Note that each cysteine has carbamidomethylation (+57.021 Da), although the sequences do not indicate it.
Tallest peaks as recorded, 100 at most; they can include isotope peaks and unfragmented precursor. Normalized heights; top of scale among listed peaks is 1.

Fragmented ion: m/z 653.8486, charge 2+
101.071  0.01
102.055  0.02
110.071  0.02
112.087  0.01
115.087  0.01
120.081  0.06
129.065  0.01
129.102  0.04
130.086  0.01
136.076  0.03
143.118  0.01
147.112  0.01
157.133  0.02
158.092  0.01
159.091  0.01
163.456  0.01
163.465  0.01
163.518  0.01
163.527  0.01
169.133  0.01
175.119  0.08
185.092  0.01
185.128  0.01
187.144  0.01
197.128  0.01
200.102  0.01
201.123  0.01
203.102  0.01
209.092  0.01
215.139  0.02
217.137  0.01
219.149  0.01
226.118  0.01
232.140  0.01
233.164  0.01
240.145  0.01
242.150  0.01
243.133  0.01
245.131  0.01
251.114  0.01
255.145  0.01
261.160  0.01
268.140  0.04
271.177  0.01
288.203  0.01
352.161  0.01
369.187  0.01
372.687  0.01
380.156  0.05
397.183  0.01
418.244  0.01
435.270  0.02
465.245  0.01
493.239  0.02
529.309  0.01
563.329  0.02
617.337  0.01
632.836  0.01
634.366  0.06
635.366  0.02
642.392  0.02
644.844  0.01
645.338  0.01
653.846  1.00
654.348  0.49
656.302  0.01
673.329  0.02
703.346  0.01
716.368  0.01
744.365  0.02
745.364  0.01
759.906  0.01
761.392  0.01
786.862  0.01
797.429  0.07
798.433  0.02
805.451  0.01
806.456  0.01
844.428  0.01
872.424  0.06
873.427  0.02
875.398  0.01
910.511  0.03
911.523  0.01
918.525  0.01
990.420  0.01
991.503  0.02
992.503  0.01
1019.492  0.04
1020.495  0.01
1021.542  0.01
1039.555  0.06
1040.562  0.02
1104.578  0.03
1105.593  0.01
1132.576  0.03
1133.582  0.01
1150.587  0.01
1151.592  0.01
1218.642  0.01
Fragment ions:
y1: 175.119
y2: 288.203
y3: 435.270
y4: 563.329
y5: 634.366
y6: 797.429
y7: 910.511
y8: 1039.555
b2: 268.140
b3: 397.183
b5: 673.329
b6: 744.365
b6 2+: 372.687
b7: 872.424
b8: 1019.492
b9: 1132.576
y1-NH3: 158.092
y2-NH3: 271.177
y3-NH3: 418.244
y5-NH3: 617.337
y8-H2O: 1021.542
b2-NH3: 251.114
b3-NH3: 380.156
b4-NH3: 493.239
b5-NH3: 656.302
a2: 240.145
a3: 369.187
a6: 716.368
a7: 844.428
a8: 991.503
a9: 1104.578
precursor-H2O 2+: 644.844
precursor-NH3 2+: 645.338
precursor 2+: 653.846
int(AQ): 200.102
int(EL-CO): 215.139
int(FL-CO): 233.164
int(EL): 243.133
int(FL): 261.160
immonium Q: 101.071
immonium E: 102.055
immonium R-NH3: 112.087
immonium F: 120.081
immonium Y: 136.076
y5 13C: 635.366
precursor 2+ 13C: 654.348
b6 13C: 745.364
y6 13C: 798.433
b7 13C: 873.427
a8 13C: 992.503
b8 13C: 1020.495
y8 13C: 1040.562
b9 13C: 1133.582
Candidates, best first:
1. (-17.03)-QRELYAQFLR 0.99
Mods: cyclisation to pyroglutamate on the N-terminus; Chemical formula: C60H91N17O16; Precursor error: -0.2 ppm; Share of listed intensity explained: 86%; Bond coverage: 8 of 9; Organism: Homo sapiens

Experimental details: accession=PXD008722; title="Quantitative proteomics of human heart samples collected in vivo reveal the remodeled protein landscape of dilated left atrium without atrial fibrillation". Organism of origin: Homo sapiens. Digestion: trypsin. Setup: Q Exactive, HCD.